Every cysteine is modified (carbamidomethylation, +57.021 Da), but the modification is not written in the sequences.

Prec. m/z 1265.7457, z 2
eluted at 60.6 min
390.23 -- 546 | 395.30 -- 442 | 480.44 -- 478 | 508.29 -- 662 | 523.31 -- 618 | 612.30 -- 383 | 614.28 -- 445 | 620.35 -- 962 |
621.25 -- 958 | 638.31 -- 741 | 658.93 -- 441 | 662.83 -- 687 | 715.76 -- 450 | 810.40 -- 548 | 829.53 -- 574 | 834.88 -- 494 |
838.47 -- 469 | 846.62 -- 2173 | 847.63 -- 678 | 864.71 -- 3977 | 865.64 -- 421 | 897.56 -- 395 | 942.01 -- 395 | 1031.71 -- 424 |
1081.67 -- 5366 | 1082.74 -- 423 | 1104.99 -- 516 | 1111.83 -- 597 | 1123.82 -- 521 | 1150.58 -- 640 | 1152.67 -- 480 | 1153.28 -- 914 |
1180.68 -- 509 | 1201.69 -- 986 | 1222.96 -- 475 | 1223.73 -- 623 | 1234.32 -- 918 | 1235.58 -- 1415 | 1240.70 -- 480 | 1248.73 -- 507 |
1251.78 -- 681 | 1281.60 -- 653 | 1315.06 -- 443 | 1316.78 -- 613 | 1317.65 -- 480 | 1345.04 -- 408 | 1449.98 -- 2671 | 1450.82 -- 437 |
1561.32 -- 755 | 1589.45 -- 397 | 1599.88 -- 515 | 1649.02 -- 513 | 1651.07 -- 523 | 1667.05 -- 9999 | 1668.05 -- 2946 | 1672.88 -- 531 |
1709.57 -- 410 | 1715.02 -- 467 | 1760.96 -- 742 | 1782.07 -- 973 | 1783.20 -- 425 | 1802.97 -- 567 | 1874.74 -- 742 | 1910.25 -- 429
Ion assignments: y16 at 1667.05 | y10 at 1081.67 | b8 at 864.71 | y16 13C at 1668.05 | b14 at 1449.98 | b8-H2O at 846.62 | y17 at 1782.07 | b5 at 508.29 | y16-H2O at 1649.02 | y11 at 1180.68 | a5 at 480.44 | b14 13C at 1450.82 | y18 at 1910.25 | y17 13C at 1783.20 | y10 13C at 1082.74 | b8 13C at 865.64 | y8 at 897.56
Top candidate: LLPLALKDPGNFAVPSPITSVRPK (fairly high)
Molecular formula: C118H196N30O31 | Calculated monoisotopic mass: 2529.4683 Da | Mass error: +3.4 ppm | Share of listed intensity explained: 54% | Neutral mass: 2529.477 Da

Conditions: Species sampled: Cutibacterium granulosum DSM 20700. Digestion of the proteins employed trypsin. Spectra were recorded on Orbitrap Fusion Lumos using CID fragmentation. The fragment scans are low resolution (about ±0.5 m/z).